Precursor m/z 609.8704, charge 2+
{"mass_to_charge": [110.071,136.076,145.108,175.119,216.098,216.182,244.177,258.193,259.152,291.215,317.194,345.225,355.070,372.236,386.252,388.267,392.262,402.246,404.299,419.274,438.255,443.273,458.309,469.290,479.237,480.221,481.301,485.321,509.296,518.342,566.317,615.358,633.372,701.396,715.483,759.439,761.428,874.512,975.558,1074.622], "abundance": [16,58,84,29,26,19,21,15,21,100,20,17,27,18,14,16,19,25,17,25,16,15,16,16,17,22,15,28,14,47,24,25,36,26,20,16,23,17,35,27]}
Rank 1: (+144.10)-VTLQDVQK(+144.10)
Conf.: 0.99
Next best: none
Mods: an iTRAQ 4-plex tag on the N-terminus and an iTRAQ 4-plex tag on K8; Monoisotopic mass: 1217.7223 Da; Matched intensity: 50%; Cleavages seen: 7 of 7; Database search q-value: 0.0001; Protein: Adenylate cyclase type 10 (Adcy10, E9Q9T4); Observed mass: 1217.726 Da
Fragment annotation: [(145.108, "intact tag"), (216.182, "a1"), (244.177, "b1"), (291.215, "y1"), (345.225, "b2"), (402.246, "y2-NH3"), (419.274, "y2"), (458.309, "b3"), (518.342, "y3"), (615.358, "y4-H2O"), (633.372, "y4"), (701.396, "b5"), (761.428, "y5"), (874.512, "y6"), (975.558, "y7")]

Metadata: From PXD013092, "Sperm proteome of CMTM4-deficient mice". Sample origin: Mus musculus. Sample details: material: sperm; itraq mix: Cmtm4 knockout and wild type. Protein cleavage by trypsin. Measured on Q Exactive.